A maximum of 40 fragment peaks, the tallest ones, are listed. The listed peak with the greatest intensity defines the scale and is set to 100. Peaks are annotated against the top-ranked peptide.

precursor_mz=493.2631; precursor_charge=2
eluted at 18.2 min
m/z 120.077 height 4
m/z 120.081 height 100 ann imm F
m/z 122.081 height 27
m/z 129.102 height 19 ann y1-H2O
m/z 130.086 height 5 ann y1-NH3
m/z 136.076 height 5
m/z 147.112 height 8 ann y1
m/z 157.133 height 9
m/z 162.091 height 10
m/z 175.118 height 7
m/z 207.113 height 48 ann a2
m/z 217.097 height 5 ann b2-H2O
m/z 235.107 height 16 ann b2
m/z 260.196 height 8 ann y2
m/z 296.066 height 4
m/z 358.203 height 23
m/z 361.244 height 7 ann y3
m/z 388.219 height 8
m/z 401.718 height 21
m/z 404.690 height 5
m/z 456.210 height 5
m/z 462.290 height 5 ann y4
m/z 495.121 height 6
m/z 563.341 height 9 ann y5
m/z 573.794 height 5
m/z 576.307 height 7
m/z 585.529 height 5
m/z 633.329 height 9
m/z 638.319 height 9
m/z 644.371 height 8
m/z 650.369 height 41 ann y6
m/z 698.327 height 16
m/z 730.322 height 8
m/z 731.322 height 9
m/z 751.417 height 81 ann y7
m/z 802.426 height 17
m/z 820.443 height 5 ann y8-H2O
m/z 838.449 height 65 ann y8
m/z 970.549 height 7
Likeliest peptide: FSTSTTTLK
Posterior probability: 99%
Competing matches: none in contention
Formula: C43H72N10O16; Calculated mass: 984.5128 Da; Precursor mass error: -1.1 ppm; Intensity explained: 65%; Backbone bonds with an ion: 8 of 8; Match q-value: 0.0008; From protein: Uncharacterized protein (SS50377_11932, V6M3R9); Position in protein: 15-23; Protein's organism: Spironucleus salmonicida; Observed mass: 984.512 Da; Order taken from the database: none

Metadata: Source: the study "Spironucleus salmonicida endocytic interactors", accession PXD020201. Organism: Spironucleus salmonicida. Recorded for this sample: extract: native anti-HA co-immunoprecipitation eluate. Protease: trypsin. Mass spectrometer: Orbitrap Fusion Lumos.